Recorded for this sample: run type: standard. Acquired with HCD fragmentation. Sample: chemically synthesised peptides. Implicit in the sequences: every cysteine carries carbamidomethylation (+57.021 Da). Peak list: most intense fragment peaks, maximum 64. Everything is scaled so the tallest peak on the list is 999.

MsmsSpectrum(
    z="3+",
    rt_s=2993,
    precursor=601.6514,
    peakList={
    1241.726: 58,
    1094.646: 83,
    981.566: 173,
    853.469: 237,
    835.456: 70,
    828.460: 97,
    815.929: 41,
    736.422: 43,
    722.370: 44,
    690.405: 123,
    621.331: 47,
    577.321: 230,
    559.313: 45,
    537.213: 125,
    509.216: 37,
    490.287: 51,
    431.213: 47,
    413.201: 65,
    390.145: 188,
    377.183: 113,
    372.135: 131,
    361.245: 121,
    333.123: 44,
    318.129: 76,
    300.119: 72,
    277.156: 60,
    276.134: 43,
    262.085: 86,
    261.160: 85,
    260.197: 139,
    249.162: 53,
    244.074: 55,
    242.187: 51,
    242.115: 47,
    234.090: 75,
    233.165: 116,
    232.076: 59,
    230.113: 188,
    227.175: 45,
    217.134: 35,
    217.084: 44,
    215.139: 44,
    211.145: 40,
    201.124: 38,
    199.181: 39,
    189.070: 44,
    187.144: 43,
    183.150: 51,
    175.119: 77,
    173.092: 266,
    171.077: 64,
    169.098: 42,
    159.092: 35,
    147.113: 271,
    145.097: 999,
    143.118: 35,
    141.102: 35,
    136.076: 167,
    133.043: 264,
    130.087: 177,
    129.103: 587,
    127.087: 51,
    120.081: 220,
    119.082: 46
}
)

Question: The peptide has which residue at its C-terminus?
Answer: K, that is, lysine.

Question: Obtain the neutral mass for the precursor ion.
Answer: Subtract 1.00728 from the m/z and multiply the result by 3: 1801.932 Da.

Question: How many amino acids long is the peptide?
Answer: It has 15 residues.

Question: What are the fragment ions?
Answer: 147.11 -> y_1 +K, 260.20 -> y_2 +L, 361.25 -> y_3 +T, 490.29 -> y_4 +E, 577.32 -> y_5 +S, 690.41 -> y_6 +I, 853.47 -> y_7 +Y, 981.57 -> y_8 +K, 1094.65 -> y_9 +I, 1241.73 -> y_10 +F, 815.93 -> y_13(2+) +CTQ, 173.09 -> b_2 +TA, 333.12 -> b_3 +C, 129.10 -> y_1-H2O, 130.09 -> y_1-NH3, 242.19 -> y_2-H2O, 559.31 -> y_5-H2O, 835.46 -> y_7-H2O, 145.10 -> a_2, 187.14 -> internal TL-CO, 201.12 -> internal IS, 215.14 -> internal TL, 217.08 -> internal SE, 230.11 -> internal TQ, 232.08 -> internal AC, 233.17 -> internal FI-CO, 234.09 -> internal CT-CO, 244.07 -> internal CT-H2O, 249.16 -> internal YI-CO, 261.16 -> internal FI, 262.09 -> internal CT, 276.13 -> internal QF, 277.16 -> internal YI, 300.12 -> internal SET-H2O, 318.13 -> internal SET, 372.14 -> internal CTQ-H2O, 377.18 -> internal TQF, 390.15 -> internal CTQ, 431.21 -> internal ISET, 537.21 -> internal CTQF, 120.08 -> imm F, 133.04 -> imm C(cam), 136.08 -> imm Y

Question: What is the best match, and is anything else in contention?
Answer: TACTQFIKYISETLK
Estimated probability: 99%
Alternatives: none

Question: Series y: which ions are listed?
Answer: y1, y2, y3, y4, y5, y6, y7, y8, y9, y10 and y13.

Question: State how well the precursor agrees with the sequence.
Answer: The mass error is +2.2 ppm, as the calculated m/z is 601.6501.

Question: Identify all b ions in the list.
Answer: b2 and b3.